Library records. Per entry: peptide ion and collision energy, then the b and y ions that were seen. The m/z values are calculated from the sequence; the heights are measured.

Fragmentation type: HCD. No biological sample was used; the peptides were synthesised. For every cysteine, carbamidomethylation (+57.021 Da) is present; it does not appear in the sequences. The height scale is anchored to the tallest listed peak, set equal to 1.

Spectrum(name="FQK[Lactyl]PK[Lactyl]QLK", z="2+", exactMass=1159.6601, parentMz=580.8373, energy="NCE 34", ms2={147.113: (0.09, "y1"), 260.197: (0.05, "y2"), 276.134: (0.26, "b2"), 343.216: (0.04, "y5^2+"), 387.213: (0.01, "b5^2+"), 388.255: (0.09, "y3"), 443.274: (0.07, "y6^2+"), 476.250: (0.19, "b3"), 507.303: (0.01, "y7^2+"), 573.303: (0.01, "b4"), 588.372: (0.11, "y4"), 685.424: (1.00, "y5"), 773.419: (0.01, "b5"), 885.540: (0.54, "y6"), 901.478: (0.01, "b6"), 1013.599: (0.02, "y7")})

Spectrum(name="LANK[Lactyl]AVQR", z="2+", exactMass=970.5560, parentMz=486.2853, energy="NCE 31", ms2={175.119: (0.38, "y1"), 185.128: (0.52, "b2"), 299.171: (0.11, "b3"), 303.178: (0.30, "y2"), 337.203: (0.08, "y5^2+"), 394.225: (0.23, "y6^2+"), 399.229: (0.01, "b7^2+"), 402.246: (0.35, "y3"), 429.743: (0.07, "y7^2+"), 473.283: (0.83, "y4"), 499.287: (0.07, "b4"), 570.325: (0.04, "b5"), 669.393: (0.02, "b6"), 673.399: (0.43, "y5"), 787.442: (1.00, "y6"), 797.452: (0.01, "b7"), 858.479: (0.45, "y7")})

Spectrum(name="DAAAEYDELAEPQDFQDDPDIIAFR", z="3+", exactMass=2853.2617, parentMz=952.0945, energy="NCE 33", ms2={161.597: (0.01, "y2^2+"), 175.119: (0.21, "y1"), 187.071: (0.21, "b2"), 258.108: (0.28, "b3"), 322.187: (0.08, "y2"), 329.146: (0.14, "b4"), 393.224: (0.27, "y3"), 416.240: (0.04, "y7^2+"), 458.188: (0.14, "b5"), 506.309: (0.22, "y4"), 619.393: (0.28, "y5"), 621.251: (0.04, "b6"), 734.420: (0.03, "y6"), 736.278: (0.03, "b7"), 831.472: (1.00, "y7"), 838.899: (0.17, "y14^2+"), 865.321: (0.09, "b8"), 946.499: (0.21, "y8"), 978.405: (0.05, "b9"), 1049.442: (0.06, "b10"), 1061.526: (0.33, "y9"), 1189.585: (0.20, "y10"), 1336.653: (0.14, "y11"), 1451.680: (0.14, "y12"), 1579.739: (0.02, "y13"), 1676.792: (0.09, "y14")})

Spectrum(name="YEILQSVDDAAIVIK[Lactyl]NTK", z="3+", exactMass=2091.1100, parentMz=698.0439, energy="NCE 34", ms2={147.113: (0.48, "y1"), 248.160: (0.12, "y2"), 293.113: (0.52, "b2"), 338.205: (0.07, "y5^2+"), 362.203: (0.41, "y3"), 387.740: (0.07, "y6^2+"), 406.197: (0.30, "b3"), 444.282: (0.04, "y7^2+"), 519.281: (0.06, "b4"), 562.320: (0.61, "y4"), 647.340: (0.15, "b5"), 675.404: (0.99, "y5"), 734.372: (0.10, "b6"), 774.472: (1.00, "y6"), 887.556: (0.38, "y7"), 948.467: (0.05, "b8"), 958.593: (0.20, "y8"), 1063.494: (0.16, "b9"), 1134.531: (0.07, "b10"), 1144.657: (0.06, "y10"), 1205.568: (0.15, "b11"), 1259.684: (0.09, "y11")})

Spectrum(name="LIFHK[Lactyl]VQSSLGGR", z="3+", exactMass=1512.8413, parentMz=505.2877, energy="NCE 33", ms2={175.119: (0.30, "y1"), 201.627: (0.03, "y4^2+"), 227.175: (0.18, "b2"), 232.140: (0.04, "y2"), 289.162: (0.69, "y3"), 356.213: (0.05, "b5^2+"), 402.246: (0.39, "y4"), 469.777: (0.03, "b7^2+"), 489.278: (0.50, "y5"), 502.280: (0.03, "y9^2+"), 511.303: (0.08, "b4"), 570.810: (0.20, "y10^2+"), 576.310: (1.00, "y6"), 644.344: (0.09, "y11^2+"), 700.886: (0.03, "y12^2+"), 704.369: (0.47, "y7"), 711.419: (0.24, "b5"), 803.437: (0.23, "y8"), 810.487: (0.31, "b6"), 938.546: (0.07, "b7"), 1003.553: (0.29, "y9")})

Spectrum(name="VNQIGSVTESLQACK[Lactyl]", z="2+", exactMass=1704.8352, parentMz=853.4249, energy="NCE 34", ms2={214.119: (0.43, "b2"), 342.177: (1.00, "b3"), 455.261: (0.07, "b4"), 597.787: (0.04, "y10^2+"), 1251.589: (0.20, "y11")})

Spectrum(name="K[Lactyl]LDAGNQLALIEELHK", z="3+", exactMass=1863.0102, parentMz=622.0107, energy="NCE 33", ms2={147.113: (0.14, "y1"), 279.150: (0.10, "b5^2+"), 284.172: (0.55, "y2"), 314.207: (0.16, "b2"), 336.172: (0.40, "b6^2+"), 384.716: (0.07, "y6^2+"), 397.256: (0.18, "y3"), 400.201: (0.29, "b7^2+"), 429.234: (0.35, "b3"), 441.258: (0.04, "y7^2+"), 456.743: (0.14, "b8^2+"), 476.777: (0.03, "y8^2+"), 492.261: (0.05, "b9^2+"), 500.271: (0.30, "b4"), 526.298: (0.20, "y4"), 533.319: (0.01, "y9^2+"), 557.293: (0.33, "b5"), 655.341: (0.56, "y5"), 671.336: (0.22, "b6"), 682.880: (0.01, "y12^2+"), 768.425: (0.77, "y6"), 775.912: (0.03, "y14^2+"), 799.394: (0.81, "b7"), 832.454: (0.01, "y15^2+"), 881.509: (0.78, "y7"), 912.479: (0.06, "b8"), 952.546: (1.00, "y8"), 983.516: (0.09, "b9"), 1065.630: (0.25, "y9"), 1096.600: (0.02, "b10"), 1193.689: (0.03, "y10"), 1364.753: (0.02, "y12")})

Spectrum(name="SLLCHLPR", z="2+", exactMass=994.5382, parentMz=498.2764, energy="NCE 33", ms2={175.119: (0.73, "y1"), 201.123: (0.64, "b2"), 261.661: (0.17, "y4^2+"), 272.172: (0.53, "y2"), 314.207: (0.09, "b3"), 341.676: (0.33, "y5^2+"), 385.256: (0.29, "y3"), 398.218: (0.33, "y6^2+"), 454.760: (0.10, "y7^2+"), 474.238: (0.02, "b4"), 522.315: (0.60, "y4"), 611.297: (0.08, "b5"), 682.345: (1.00, "y5"), 724.381: (0.04, "b6"), 795.429: (0.82, "y6")})

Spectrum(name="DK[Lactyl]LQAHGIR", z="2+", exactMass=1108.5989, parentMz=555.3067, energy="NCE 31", ms2={175.119: (0.57, "y1"), 288.203: (0.06, "y2"), 316.150: (1.00, "b2"), 341.193: (0.11, "y6^2+"), 345.224: (0.33, "y3"), 397.735: (0.13, "y7^2+"), 429.234: (0.31, "b3"), 482.283: (0.32, "y4"), 497.793: (0.18, "y8^2+"), 553.320: (0.52, "y5"), 557.293: (0.05, "b4"), 628.330: (0.10, "b5"), 681.379: (0.68, "y6"), 765.389: (0.06, "b6"), 794.463: (0.81, "y7"), 822.410: (0.03, "b7"), 935.495: (0.02, "b8")})

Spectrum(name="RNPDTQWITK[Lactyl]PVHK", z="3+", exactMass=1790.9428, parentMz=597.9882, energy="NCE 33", ms2={147.113: (0.11, "y1"), 242.119: (0.02, "b4^2+"), 271.151: (0.09, "b2"), 284.172: (0.23, "y2"), 292.643: (0.03, "b5^2+"), 340.708: (0.02, "y5^2+"), 356.672: (0.02, "b6^2+"), 383.240: (0.02, "y3"), 391.232: (0.05, "y6^2+"), 447.774: (0.03, "y7^2+"), 449.712: (0.05, "b7^2+"), 480.293: (0.64, "y4"), 483.231: (0.28, "b4"), 556.778: (0.03, "b9^2+"), 584.279: (0.18, "b5"), 680.409: (0.17, "y5"), 712.337: (1.00, "b6"), 781.457: (0.78, "y6"), 894.541: (0.30, "y7"), 898.417: (0.47, "b7"), 1011.501: (0.05, "b8"), 1080.620: (0.12, "y8"), 1112.548: (0.04, "b9")})

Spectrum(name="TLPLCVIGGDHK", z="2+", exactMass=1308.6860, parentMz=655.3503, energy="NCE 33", ms2={147.113: (0.15, "y1"), 215.139: (0.21, "b2"), 284.172: (0.36, "y2"), 312.192: (0.05, "b3"), 399.199: (0.03, "y3"), 443.216: (0.11, "y8^2+"), 456.220: (0.06, "y4"), 499.758: (0.07, "y9^2+"), 513.242: (0.46, "y5"), 548.284: (1.00, "y10^2+"), 604.826: (0.02, "y11^2+"), 626.326: (0.43, "y6"), 725.394: (0.37, "y7"), 885.425: (1.00, "y8"), 998.509: (0.28, "y9"), 1095.562: (0.90, "y10")})

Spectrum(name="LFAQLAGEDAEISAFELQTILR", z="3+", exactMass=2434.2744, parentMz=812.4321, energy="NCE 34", ms2={175.119: (0.81, "y1"), 261.160: (0.32, "b2"), 288.203: (0.23, "y2"), 332.197: (0.11, "b3"), 401.287: (0.08, "y3"), 460.255: (0.30, "b4"), 502.335: (0.37, "y4"), 573.340: (0.15, "b5"), 630.393: (0.46, "y5"), 644.377: (0.21, "b6"), 743.477: (0.63, "y6"), 830.441: (0.09, "b8"), 872.520: (0.62, "y7"), 945.468: (0.09, "b9"), 1016.505: (0.12, "b10"), 1019.588: (1.00, "y8"), 1052.550: (0.14, "y19^2+"), 1090.625: (0.47, "y9"), 1145.547: (0.30, "b11"), 1177.658: (0.78, "y10"), 1290.742: (0.12, "y11")})

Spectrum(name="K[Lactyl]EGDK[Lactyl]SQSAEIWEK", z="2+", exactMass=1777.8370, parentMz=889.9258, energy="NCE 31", ms2={147.113: (0.43, "y1"), 276.155: (0.28, "y2"), 330.166: (1.00, "b2"), 387.187: (0.21, "b3"), 462.235: (0.75, "y3"), 502.214: (0.47, "b4"), 575.319: (0.25, "y4"), 639.322: (0.04, "y10^2+"), 702.330: (0.14, "b5"), 704.361: (0.18, "y5"), 725.346: (0.05, "y12^2+"), 752.352: (0.01, "b12^2+"), 775.398: (0.11, "y6"), 789.362: (0.10, "b6"), 862.430: (0.34, "y7"), 917.421: (0.02, "b7"), 990.489: (0.19, "y8"), 1004.453: (0.07, "b8"), 1075.490: (0.01, "b9"), 1077.521: (0.47, "y9"), 1204.533: (0.12, "b10"), 1277.637: (0.15, "y10"), 1317.617: (0.10, "b11"), 1449.686: (0.34, "y12"), 1578.728: (0.06, "y13")})